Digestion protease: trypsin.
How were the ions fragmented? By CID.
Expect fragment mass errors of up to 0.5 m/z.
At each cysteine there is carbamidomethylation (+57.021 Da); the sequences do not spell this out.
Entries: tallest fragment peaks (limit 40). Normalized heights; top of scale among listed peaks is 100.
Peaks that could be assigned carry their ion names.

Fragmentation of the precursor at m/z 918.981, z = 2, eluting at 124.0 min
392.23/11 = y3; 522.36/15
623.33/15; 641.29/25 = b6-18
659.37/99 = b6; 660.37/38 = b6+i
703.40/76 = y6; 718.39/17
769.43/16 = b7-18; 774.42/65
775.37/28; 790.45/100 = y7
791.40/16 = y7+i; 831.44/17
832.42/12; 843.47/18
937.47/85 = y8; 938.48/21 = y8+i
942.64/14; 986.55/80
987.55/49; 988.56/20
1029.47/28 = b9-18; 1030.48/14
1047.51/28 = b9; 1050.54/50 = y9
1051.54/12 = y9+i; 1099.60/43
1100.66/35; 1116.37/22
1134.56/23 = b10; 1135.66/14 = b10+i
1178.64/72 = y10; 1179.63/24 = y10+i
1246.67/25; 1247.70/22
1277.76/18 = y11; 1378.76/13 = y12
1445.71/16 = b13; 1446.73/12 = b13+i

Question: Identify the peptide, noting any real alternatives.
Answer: SEELTVQLFSPTINMK (confidence 99%)